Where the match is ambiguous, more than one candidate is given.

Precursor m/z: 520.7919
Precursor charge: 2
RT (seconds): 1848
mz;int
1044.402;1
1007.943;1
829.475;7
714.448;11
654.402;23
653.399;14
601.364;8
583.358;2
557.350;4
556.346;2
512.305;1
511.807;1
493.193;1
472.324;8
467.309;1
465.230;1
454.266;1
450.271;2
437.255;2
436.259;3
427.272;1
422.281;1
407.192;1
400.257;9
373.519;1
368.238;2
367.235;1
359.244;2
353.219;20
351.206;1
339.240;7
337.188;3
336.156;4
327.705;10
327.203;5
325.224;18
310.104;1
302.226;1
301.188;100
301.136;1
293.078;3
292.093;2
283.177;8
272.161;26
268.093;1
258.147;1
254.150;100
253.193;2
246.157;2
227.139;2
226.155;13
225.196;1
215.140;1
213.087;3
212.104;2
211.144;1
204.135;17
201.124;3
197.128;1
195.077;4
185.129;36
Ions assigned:
ion	m/z
y2	246.157
y3	359.244
y4	472.324
y5	601.364
y5^2+	301.188
y6	714.448
y7	829.475
b2	212.104
y5-H2O	583.358
b2-NH3	195.077
b3-NH3	310.104
Leading candidate: NPDIEIIAR (0.99)
Modified residues: none; Calculated monoisotopic mass: 1039.5662 Da; Error: +2.9 ppm; Matched intensity: 28%; Neutral mass: 1039.569 Da
Likely also present: LASLPGVVPGK/2 at m/z 519.32, with b2 185.129, y2 204.135, b3 272.161, y4 400.257, y6 556.346, y7 653.399

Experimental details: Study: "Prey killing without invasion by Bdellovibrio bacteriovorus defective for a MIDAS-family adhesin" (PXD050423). Sample conditions: organism: Escherichia coli prey with Bdellovibrio bacteriovorus predator; strain: B. bacteriovorus HD100 Δbd0875 on E. coli S17-1; material: empty bdelloplasts enriched by Percoll gradient; genotype: predator deletion of bd0875 (MIDAS adhesin). Protease for the digest: trypsin. Spectra were recorded on Q Exactive using HCD fragmentation.